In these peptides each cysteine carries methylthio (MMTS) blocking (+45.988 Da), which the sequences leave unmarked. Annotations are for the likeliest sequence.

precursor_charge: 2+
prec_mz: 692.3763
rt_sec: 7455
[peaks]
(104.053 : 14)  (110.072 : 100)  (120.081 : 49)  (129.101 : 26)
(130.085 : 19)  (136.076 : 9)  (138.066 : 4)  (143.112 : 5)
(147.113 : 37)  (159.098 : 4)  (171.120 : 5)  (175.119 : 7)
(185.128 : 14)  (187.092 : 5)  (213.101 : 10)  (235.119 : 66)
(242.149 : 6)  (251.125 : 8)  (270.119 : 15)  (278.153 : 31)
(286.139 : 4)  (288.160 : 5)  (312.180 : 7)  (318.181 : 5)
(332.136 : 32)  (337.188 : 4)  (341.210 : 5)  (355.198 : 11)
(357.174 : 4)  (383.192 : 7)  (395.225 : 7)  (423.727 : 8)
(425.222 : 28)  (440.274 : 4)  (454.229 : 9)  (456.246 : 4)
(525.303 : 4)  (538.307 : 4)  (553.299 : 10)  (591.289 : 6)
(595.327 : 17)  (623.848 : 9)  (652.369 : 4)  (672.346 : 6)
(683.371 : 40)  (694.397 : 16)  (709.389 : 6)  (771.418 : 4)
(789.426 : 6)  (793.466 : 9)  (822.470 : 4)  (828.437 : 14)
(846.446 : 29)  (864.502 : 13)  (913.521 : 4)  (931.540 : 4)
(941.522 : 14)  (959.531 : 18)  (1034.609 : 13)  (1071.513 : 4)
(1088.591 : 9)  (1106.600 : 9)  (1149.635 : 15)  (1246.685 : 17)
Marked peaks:
147.113	y1
278.153	y2
425.222	y3
538.307	y4
595.327	y5
694.397	y6
793.466	y7
864.502	y8
1034.609	y10
1149.635	y11
1246.685	y12
623.848	y12++
235.119	b2
591.289	b6
789.426	b8
846.446	b9
423.727	b9++
959.531	b10
1106.600	b11
129.101	y1-H2O
130.085	y1-NH3
332.136	b3-H2O
672.346	b7-H2O
771.418	b8-H2O
828.437	b9-H2O
941.522	b10-H2O
1088.591	b11-H2O
931.540	a10
683.371	parent-H2O++
185.128	internal LA
242.149	internal GLA
286.139	internal DGL
318.181	internal GIF
383.192	internal PDGL
454.229	internal PDGLA
553.299	internal PDGLAV
104.053	immonium M
110.072	immonium H
120.081	immonium F
Matches:
  HPDGLAVVGIFMK - 99%
Modifications: none
Calculated mass: 1382.7380 Da
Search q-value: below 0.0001
Taxon: Gallus gallus
Neutral mass: 1382.738 Da

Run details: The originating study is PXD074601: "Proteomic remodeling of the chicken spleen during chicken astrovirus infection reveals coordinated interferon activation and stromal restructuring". Sample species: Gallus gallus. The sample: strain: specific-pathogen-free White Leghorn; material: spleen; time: 4 days post-infection. For digestion, trypsin was used. Source instrument: Q Exactive.